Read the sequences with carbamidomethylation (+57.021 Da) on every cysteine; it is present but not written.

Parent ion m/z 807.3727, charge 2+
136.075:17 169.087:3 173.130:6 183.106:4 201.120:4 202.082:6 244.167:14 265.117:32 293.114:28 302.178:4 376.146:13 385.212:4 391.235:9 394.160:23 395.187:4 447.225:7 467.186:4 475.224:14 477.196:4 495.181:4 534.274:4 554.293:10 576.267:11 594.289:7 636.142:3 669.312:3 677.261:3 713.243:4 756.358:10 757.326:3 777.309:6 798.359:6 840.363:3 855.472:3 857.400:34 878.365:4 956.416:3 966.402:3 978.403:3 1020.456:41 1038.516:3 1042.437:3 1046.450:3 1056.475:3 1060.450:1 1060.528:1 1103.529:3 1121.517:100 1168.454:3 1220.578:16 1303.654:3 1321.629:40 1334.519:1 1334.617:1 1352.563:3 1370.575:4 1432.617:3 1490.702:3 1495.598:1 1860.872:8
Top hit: YETVTYTSDYFPK (0.99)
Chemical formula: C76H104N14O25
Monoisotopic mass: 1612.7297 Da
Bonds covered: 10 of 12
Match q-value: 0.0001
Stretches of unproven order: Y1-E2, P12-K13
Peak identities: immonium Y = 136.075, y2 = 244.167, a2 = 265.117, b2 = 293.114, b3-18 = 376.146, y3 = 391.235, b3 = 394.160, b4-18 = 475.224, y4 = 554.293, b5-18 = 576.267, y5 = 669.312, y6 = 756.358, b6 = 757.326, p-18^2 = 798.359, b7-18 = 840.363, y7 = 857.400, y8 = 1020.456, b9-18 = 1042.437, b9 = 1060.450, y9 = 1121.517, y10 = 1220.578, y11 = 1321.629, b11-18 = 1352.563, b11 = 1370.575

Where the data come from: The sample derives from Actinidia chinensis. Recorded for this sample: material: extracellular vesicles from pollen; treatment: germinated pollen; medium: germination medium (10% sucrose, boric acid, calcium nitrate). The proteins had been digested by trypsin. Recorded on TripleTOF 6600.